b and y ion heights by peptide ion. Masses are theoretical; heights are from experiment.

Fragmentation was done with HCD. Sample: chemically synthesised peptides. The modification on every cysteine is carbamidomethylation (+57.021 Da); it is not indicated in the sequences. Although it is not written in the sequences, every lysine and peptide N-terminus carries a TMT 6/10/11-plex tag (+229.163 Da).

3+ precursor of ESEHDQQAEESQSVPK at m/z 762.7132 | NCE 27
376.276	3	y1
414.190	2	b5^2
473.328	100	y2
478.220	5	b6^2
542.249	17	b7^2
572.397	12	y3
575.287	2	b3
577.767	12	b8^2
642.289	24	b9^2
659.429	24	y4
706.810	27	b10^2
712.346	3	b4
750.326	14	b11^2
787.488	8	y5
814.355	15	b12^2
827.373	5	b5
857.871	15	b13^2
874.520	10	y6
907.406	8	b14^2
955.432	3	b6
1003.562	7	y7
1132.605	3	y8

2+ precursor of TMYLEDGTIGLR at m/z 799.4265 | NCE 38
175.119	43	y1
288.203	3	y2
331.218	35	b1
345.224	8	y3
458.309	6	y4
462.258	29	b2
559.356	2	y5
616.378	100	y6
625.322	32	b3
731.405	15	y7
738.406	21	b4
860.447	7	y8
867.448	13	b5
973.531	10	y9
982.475	23	b6
1039.497	9	b7
1136.595	10	y10
1140.544	10	b8
1253.629	2	b9
1267.635	8	y11
1310.650	2	b10
1423.734	2	b11

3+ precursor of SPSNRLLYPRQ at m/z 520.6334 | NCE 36
147.076	67	y1
317.202	33	b1
386.219	58	b5^2
400.230	39	y3
442.761	18	b6^2
473.285	9	y7^2
501.287	45	b3
530.307	9	y8^2
563.294	39	y4
580.835	100	b8^2
615.330	15	b4
622.349	21	y10^2
629.361	15	b9^2
676.378	45	y5
707.412	9	b10^2
789.462	30	y6

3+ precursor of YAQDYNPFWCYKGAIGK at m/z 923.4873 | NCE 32
376.276	25	y1
393.234	54	b1
433.297	67	y2
464.271	38	b2
516.352	24	y6^2
546.381	36	y3
592.329	28	b3
597.884	32	y7^2
617.418	14	y4
674.440	78	y5
677.899	41	y8^2
707.356	100	b4
770.939	38	y9^2
844.473	4	y10^2
870.419	29	b5
893.000	86	y11^2
950.021	20	y12^2
984.462	78	b6
1031.553	41	y13^2
1048.011	28	b12^2
1076.522	7	b13^2
1089.066	12	y14^2
1112.040	13	b14^2
1153.096	11	y15^2
1168.582	16	b15^2
1194.761	9	y7
1228.584	15	b8
1354.792	14	y8

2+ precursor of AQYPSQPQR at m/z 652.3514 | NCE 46
175.119	46	y1
301.207	59	b1
303.178	2	y2
400.230	26	y3
429.266	100	b2
528.289	3	y4
592.329	58	b3
615.321	5	y5
689.382	4	b4
712.374	23	y6
776.414	11	b5
875.437	8	y7
904.473	5	b6
1003.496	4	y8

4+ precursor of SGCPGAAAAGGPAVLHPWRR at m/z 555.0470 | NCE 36
175.119	51	y1
331.220	2	y2
374.224	6	b2
432.751	2	y6^2
482.285	2	y7^2
517.804	2	y8^2
534.254	96	b3
566.330	17	y9^2
594.841	19	y10^2
614.352	15	y4
623.352	96	y11^2
658.870	100	y12^2
688.329	70	b5
694.389	92	y13^2
729.907	68	y14^2
751.411	6	y5
759.366	45	b6
765.426	26	y15^2
793.937	11	y16^2
830.403	17	b7
864.495	6	y6
901.440	4	b8

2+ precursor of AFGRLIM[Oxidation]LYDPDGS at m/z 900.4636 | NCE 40
106.050	6	y1
163.071	6	y2
278.098	11	y3
301.207	89	b1
375.151	100	y4
448.276	36	b2
490.178	14	y5
505.297	19	b3
517.805	17	b7^2
574.347	6	b8^2
655.878	3	b9^2
661.398	28	b4
713.392	19	b10^2
774.482	14	b5
887.566	11	b6

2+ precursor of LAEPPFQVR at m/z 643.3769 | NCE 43
175.119	47	y1
274.187	8	y2
343.254	49	b1
372.214	1	y6^2
402.246	5	y3
414.291	43	b2
472.253	5	y8^2
543.334	100	b3
549.314	3	y4
640.387	22	b4
646.367	8	y5
743.420	91	y6
872.462	2	y7
884.508	6	b6
943.500	11	y8
1012.567	2	b7